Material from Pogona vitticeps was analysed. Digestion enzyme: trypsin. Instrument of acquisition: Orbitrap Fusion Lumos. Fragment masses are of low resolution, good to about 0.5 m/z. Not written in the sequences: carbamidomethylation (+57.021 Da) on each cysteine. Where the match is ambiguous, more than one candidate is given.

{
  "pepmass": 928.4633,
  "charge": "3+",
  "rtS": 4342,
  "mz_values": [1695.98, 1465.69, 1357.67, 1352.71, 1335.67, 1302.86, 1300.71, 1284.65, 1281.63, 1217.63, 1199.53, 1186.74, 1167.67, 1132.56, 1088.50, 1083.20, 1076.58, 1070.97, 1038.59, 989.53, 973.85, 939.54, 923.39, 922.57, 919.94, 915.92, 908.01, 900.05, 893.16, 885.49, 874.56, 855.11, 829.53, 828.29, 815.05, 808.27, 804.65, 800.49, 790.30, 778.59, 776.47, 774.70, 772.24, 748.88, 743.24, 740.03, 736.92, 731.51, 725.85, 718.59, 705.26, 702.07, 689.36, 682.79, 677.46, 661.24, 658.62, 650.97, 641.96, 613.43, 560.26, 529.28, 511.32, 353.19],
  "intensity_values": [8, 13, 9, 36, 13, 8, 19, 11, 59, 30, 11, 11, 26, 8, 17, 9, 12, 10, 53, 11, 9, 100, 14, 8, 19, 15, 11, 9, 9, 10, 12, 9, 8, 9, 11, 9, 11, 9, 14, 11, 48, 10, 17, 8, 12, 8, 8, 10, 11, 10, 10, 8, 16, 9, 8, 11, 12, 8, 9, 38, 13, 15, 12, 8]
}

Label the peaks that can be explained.
353.19 -> b3-H2O; 511.32 -> b5-H2O; 529.28 -> b5; 613.43 -> y5; 650.97 -> b12-H2O++; 776.47 -> y6; 939.54 -> y7; 989.53 -> b9; 1038.59 -> y8; 1088.50 -> b10; 1167.67 -> y9; 1199.53 -> b11-H2O or b21++; 1217.63 -> b11; 1281.63 -> y10; 1335.67 -> y11-NH3; 1352.71 -> y11; 1465.69 -> y12; 1695.98 -> y14

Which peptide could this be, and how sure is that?
#1 ELQGTPYEAVETLANEVYYPELVR [99%]

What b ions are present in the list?
b5, b9, b10 and b11.

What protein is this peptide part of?
ProSAAS (PCSK1N, A0A6J0VAV9), residues 106 to 129.

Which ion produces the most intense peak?
The signal at m/z 939.54 is annotated y7: the last 7 residues (YYPELVR), charge 1+.

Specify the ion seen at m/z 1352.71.
m/z 1352.71 is due to y11, that is, the last 11 residues (ANEVYYPELVR), charge 1+.